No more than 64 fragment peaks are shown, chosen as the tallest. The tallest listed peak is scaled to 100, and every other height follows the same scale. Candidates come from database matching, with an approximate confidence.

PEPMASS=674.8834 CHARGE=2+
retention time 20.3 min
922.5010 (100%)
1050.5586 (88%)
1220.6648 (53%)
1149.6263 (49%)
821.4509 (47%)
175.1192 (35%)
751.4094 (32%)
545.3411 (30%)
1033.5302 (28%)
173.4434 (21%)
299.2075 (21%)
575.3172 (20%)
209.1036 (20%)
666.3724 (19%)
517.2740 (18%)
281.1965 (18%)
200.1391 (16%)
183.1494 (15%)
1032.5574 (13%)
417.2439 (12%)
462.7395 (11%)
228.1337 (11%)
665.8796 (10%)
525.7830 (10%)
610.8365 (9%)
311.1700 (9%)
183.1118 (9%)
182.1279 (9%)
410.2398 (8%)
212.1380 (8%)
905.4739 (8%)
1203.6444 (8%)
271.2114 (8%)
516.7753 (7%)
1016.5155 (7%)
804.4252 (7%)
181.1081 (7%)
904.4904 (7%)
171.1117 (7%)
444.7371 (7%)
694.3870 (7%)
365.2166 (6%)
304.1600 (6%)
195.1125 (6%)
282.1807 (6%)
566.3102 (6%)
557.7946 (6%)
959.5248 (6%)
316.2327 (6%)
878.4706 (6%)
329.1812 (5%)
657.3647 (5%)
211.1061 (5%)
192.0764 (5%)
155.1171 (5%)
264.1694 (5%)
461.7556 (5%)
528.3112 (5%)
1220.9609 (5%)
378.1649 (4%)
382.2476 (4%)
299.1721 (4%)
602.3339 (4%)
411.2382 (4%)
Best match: KAVQTFEKLER
Estimated confidence: firm
Precursor mass error: +0.9 ppm
Explained intensity: 77%
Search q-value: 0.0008
Species: Clostridioides difficile
Ions assigned: 171.1117 int. AV; 175.1192 y1; 182.1279 b2-H2O; 183.1118 b2-NH3; 200.1391 b2; 228.1337 int. VQ; 271.2114 a3; 281.1965 b3-H2O; 282.1807 b3-NH3; 299.1721 int. AVQ; 299.2075 b3; 304.1600 y2; 329.1812 y5-NH3++; 378.1649 int. TFE; 410.2398 b4-NH3; 417.2439 y3; 461.7556 y7++; 516.7753 y8-H2O++; 517.2740 y8-NH3++; 525.7830 y8++; 528.3112 b5; 545.3411 y4; 566.3102 y9-H2O++; 575.3172 y9++; 610.8365 y10++; 665.8796 precursor-H2O++; 666.3724 precursor-NH3++; 804.4252 b7; 821.4509 y6; 904.4904 y7-H2O; 905.4739 y7-NH3; 922.5010 y7; 1032.5574 y8-H2O; 1033.5302 y8-NH3; 1050.5586 y8; 1149.6263 y9; 1203.6444 y10-NH3; 1220.6648 y10

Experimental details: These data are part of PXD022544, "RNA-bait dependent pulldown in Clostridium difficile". Sample origin: Clostridioides difficile 630. Conditions of this sample: strain: 630; material: cell lysate; extract: RNA-bait pull-down eluate (streptavidin beads). Enzyme used for proteolysis: trypsin. Recorded with HCD fragmentation (instrument: Orbitrap Fusion).